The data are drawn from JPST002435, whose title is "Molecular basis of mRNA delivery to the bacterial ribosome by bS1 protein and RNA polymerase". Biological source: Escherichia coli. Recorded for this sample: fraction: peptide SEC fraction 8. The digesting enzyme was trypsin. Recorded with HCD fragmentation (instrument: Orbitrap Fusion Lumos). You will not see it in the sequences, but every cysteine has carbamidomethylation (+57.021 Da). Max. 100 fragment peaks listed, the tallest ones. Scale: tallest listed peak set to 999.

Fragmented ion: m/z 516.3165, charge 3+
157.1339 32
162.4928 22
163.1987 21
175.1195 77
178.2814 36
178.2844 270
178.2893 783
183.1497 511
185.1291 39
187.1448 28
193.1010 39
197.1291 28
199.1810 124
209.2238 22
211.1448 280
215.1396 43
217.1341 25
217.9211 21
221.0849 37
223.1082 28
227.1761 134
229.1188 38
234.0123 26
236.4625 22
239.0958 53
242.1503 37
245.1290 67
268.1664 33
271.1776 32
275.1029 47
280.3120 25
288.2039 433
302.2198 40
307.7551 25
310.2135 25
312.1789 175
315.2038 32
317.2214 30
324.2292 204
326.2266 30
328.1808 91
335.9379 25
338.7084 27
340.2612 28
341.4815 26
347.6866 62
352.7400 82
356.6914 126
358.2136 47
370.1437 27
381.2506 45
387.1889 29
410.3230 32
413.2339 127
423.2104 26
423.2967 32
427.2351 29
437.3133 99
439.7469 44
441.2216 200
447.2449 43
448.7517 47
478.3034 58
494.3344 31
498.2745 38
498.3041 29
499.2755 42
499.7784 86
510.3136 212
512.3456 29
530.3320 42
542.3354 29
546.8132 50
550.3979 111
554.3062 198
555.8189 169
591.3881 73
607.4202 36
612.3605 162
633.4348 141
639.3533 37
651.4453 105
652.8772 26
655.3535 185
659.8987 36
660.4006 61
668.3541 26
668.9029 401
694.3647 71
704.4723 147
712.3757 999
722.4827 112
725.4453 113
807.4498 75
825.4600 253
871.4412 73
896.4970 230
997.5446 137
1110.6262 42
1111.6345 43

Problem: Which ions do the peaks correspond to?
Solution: 712.3757 y6 | 183.1497 a2 | 668.9029 y12^2+ | 211.1448 b2 | 825.4600 y7 | 896.4970 y8 | 510.3136 prec-18^3+ | 324.2292 b3 | 441.2216 y3 | 554.3062 y4 | 655.3535 y5 | 312.1789 y2 | 555.8189 y10^2+ | 612.3605 y11^2+ | 704.4723 b7-18 | 633.4348 b6-18 | 997.5446 y9 | 227.1761 internal-IL | 413.2339 y7^2+ | 356.6914 y6^2+ | 199.1810 internal-IL-28 | 725.4453 y13^2+ | 722.4827 b7 | 550.3979 b5 | 651.4453 b6 | 437.3133 b4 | 328.1808 y5^2+ | 175.1195 y1 | 807.4498 y7-18 | 694.3647 y6-18 | 347.6866 y6-18^2+ | 546.8132 y10-18^2+ | 448.7517 y8^2+ | 439.7469 y8-18^2+ | 215.1396 internal-LT | 1111.6345 y10 13C | 499.2755 y9^2+ | 1110.6262 y10 | 185.1291 internal-AL | 242.1503 internal-ALG | 659.8987 y12-18^2+ | 157.1339 internal-AL-28 | 187.1448 internal-LT-28 | 340.2612 internal-ILL | 197.1291 internal-LT-18 | 423.2104 y3-18

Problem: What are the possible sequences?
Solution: {"PILLLTALGTIEHR": "99%"}

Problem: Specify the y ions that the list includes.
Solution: y1, y2, y3, y4, y5, y6, y7, y8, y9, y10, y11, y12 and y13.

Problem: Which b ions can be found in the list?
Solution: b2, b3, b4, b5, b6 and b7.